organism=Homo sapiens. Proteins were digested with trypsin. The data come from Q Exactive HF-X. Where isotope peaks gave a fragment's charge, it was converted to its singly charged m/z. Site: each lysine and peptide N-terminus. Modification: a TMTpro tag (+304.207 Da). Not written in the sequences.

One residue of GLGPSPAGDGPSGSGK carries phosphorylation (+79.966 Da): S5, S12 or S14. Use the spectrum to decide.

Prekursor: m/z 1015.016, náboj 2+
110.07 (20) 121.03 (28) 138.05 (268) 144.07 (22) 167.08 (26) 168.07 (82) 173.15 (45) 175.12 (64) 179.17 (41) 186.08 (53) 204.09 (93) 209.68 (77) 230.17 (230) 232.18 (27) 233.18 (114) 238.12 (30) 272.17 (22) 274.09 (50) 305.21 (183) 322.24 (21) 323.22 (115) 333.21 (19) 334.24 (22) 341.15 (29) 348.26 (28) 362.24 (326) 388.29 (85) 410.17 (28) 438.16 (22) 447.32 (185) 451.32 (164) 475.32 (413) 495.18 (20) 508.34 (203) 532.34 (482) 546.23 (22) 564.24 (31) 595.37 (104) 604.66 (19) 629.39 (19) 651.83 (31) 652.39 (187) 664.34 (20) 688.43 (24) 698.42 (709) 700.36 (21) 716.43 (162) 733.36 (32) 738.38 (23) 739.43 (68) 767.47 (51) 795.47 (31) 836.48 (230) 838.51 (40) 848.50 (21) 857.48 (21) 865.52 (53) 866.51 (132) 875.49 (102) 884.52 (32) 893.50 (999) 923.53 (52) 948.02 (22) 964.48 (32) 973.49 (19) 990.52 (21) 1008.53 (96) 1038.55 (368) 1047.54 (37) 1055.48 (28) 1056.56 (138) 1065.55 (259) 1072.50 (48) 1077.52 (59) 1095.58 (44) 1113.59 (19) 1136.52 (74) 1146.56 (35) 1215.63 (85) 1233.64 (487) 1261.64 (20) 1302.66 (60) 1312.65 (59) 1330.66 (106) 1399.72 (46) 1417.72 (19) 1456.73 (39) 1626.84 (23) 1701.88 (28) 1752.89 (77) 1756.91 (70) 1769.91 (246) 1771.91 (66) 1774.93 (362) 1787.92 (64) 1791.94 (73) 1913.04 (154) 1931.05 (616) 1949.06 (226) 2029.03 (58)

The site is S5, and the peptide is written GLGPS(ph)PAGDGPSGSGK. Localization to S5 is in line with y7 at 893.50, y9 at 1065.55 and y11 at 1233.64; localization to S12 is not. y7 at 893.50, y9 at 1065.55 and y11 at 1233.64 can be explained by S5 but not by S14.

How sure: 99%
Marked peaks: 305.21 is tag ion; 334.24 is a1; 341.15 is int PAGD; 362.24 is b1; 447.32 is a2; 451.32 is y1; 475.32 is b2; 508.34 is y2; 532.34 is b3; 595.37 is y3; 629.39 is b4; 651.83 is y12-98^2; 652.39 is y4; 698.42 is b5-98; 700.36 is y13-98^2; 739.43 is y5; 795.47 is b6-98; 836.48 is y6; 866.51 is b7-98; 875.49 is y7-18; 893.50 is y7; 923.53 is b8-98; 964.48 is b7; 990.52 is y8-18; 1008.53 is y8; 1038.55 is b9-98; 1047.54 is y9-18; 1065.55 is y9; 1095.58 is b10-98; 1215.63 is y11-18; 1233.64 is y11; 1302.66 is y12-98; 1399.72 is y13-98; 1456.73 is y14-98; 2029.03 is prec